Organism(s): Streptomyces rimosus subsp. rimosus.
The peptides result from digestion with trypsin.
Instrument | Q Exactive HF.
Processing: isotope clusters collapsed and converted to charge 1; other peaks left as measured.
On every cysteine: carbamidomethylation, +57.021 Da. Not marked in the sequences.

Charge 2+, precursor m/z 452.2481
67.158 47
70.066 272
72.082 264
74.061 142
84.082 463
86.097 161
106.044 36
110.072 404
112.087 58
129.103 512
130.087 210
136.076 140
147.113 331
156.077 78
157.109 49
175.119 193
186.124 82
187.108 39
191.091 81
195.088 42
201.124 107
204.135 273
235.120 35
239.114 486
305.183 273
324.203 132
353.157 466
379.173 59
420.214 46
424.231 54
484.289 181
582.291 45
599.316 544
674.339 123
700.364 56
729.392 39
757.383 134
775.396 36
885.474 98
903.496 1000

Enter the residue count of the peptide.
Residues: 8.

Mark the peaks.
[(72.082, "imm V"), (74.061, "imm T"), (84.082, "imm K-NH3"), (86.097, "imm L/I"), (112.087, "imm R-NH3"), (129.103, "y1-H2O"), (130.087, "y1-NH3"), (147.113, "y1"), (186.124, "y2-H2O"), (187.108, "y2-NH3"), (204.135, "y2"), (305.183, "y3"), (420.214, "y4"), (484.289, "b4"), (582.291, "b5-NH3"), (599.316, "b5"), (700.364, "b6"), (729.392, "a7"), (757.383, "b7"), (903.496, "prec")]

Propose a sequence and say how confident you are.
#1 RVLDDTGK [almost certain, 99%]

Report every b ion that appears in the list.
b4, b5, b6 and b7.

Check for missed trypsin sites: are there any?
1 missed, following R1.